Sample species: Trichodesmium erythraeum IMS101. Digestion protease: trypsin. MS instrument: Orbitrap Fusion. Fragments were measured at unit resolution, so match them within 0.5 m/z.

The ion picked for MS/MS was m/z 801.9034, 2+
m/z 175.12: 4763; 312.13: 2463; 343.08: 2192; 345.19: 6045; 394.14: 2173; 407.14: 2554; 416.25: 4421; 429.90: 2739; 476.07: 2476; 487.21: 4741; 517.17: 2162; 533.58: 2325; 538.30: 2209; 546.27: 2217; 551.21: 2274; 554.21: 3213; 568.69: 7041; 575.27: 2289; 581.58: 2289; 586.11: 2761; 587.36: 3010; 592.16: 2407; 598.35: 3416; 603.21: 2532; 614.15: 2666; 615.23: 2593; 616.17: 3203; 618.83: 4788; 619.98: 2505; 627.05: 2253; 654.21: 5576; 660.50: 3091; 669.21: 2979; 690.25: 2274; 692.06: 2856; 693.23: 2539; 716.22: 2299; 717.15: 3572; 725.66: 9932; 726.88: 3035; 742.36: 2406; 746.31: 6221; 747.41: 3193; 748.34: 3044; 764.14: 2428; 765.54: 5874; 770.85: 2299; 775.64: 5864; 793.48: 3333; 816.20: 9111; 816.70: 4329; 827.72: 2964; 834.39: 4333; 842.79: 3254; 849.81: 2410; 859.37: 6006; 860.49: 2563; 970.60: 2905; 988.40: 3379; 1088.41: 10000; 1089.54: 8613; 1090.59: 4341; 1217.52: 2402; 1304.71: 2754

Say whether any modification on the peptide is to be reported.
Reportable modification: yes; carbamidomethylation on C9.

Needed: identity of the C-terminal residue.
That is arginine (R).

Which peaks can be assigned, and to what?
y(1) at 175.12, y(3) at 345.19, y(4) at 416.25, y(5) at 487.21, y(7) at 746.31, y(8) at 859.37, y(10) at 1088.41, b(6) at 616.17, a(7) at 716.22, y(7) isotope at 747.41, y(8) isotope at 860.49, y(10) isotope at 1089.54

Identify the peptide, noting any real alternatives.
GQNSQTQLC[Carbamidomethyl]VAAGIR, 0.99

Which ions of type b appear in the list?
b6.

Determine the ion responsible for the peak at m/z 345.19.
The peak at m/z 345.19 belongs to y(3), i.e. the last 3 residues (GIR), charge 1+.

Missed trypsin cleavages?
No.